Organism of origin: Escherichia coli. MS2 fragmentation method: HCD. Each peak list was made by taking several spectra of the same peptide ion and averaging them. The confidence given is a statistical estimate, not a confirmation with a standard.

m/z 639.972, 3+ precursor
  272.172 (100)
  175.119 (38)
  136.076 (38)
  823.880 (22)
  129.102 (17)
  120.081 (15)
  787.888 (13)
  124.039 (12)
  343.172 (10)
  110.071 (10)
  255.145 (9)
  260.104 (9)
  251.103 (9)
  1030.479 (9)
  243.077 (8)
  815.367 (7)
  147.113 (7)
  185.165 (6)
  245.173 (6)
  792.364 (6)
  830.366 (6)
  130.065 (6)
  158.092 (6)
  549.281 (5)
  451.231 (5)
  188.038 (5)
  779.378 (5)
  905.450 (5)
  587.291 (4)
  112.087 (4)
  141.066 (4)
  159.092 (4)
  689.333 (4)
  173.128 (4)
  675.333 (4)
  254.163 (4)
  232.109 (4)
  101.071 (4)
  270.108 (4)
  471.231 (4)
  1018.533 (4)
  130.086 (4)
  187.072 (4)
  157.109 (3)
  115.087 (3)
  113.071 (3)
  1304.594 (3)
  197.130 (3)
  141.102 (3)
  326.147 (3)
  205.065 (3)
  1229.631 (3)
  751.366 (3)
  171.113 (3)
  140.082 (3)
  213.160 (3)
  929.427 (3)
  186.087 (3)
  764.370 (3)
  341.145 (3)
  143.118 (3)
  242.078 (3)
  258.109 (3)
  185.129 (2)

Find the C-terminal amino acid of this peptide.
Arginine, i.e. R.

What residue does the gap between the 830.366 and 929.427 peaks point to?
Spacing 99.061 -> valine (V), residue mass 99.068.

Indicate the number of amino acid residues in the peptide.
The peptide is 17 residues long.

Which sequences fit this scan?
GM[Oxidation]EGAINAKTVTYDFER (prob. 99%)

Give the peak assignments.
immonium R-NH3 (112.09), immonium F (120.08), immonium Y (136.08), b2-CH4SO (141.07), y1-H2O (157.11), y1-NH3 (158.09), y1 (175.12), b2 (205.07), int(EGA) (258.11), b3-CH4SO (270.11), y3 (451.23), y6 (830.37), y7 (929.43), y8 (1030.48), y10 (1229.63)

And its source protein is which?
Isocitrate dehydrogenase [NADP] (icd, P08200), residues 379 to 395.